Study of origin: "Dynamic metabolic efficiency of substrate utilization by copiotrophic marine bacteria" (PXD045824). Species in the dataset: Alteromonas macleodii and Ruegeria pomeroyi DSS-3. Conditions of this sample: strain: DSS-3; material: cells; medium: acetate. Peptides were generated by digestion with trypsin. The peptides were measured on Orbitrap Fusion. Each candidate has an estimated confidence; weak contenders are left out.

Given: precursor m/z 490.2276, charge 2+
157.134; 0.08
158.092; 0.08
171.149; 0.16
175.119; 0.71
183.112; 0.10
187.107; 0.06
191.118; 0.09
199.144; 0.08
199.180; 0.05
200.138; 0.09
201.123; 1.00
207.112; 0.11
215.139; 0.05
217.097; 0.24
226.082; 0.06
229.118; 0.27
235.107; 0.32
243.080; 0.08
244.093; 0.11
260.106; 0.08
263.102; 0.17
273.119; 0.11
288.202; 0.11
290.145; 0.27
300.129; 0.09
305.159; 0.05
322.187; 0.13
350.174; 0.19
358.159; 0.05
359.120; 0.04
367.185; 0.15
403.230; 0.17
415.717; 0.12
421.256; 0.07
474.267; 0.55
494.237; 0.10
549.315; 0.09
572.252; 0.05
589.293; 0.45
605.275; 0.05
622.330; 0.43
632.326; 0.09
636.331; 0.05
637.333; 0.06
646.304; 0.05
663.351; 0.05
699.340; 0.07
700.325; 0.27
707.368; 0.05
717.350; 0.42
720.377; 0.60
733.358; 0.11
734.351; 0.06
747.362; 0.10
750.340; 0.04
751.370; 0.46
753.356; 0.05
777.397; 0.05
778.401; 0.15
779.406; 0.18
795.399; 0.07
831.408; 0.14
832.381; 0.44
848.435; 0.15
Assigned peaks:
y1-NH3	158.092
y1	175.119
a2	235.107
b2	263.102
y2-NH3	273.119
y2	290.145
y6-H2O++	350.174
int DQD	359.120
y3	403.230
y4	474.267
y5	589.293
y6-H2O	699.340
y6-NH3	700.325
y6	717.350
y7	832.381
ID: FDQDAIDR
Confidence: very strong, 99%
PTMs: none
Molecular formula: C41H62N12O16
Theoretical neutral mass: 978.4407 Da
Bonds covered: 7 of 7
Neutral mass: 978.441 Da
Order taken from the database: none
Looks chimeric with: MQGNQVFR, 2+, precursor 490.24. Ions: b2 260.106, y2 322.187, y3 421.256, y4 549.315, y6 720.377, y7 848.435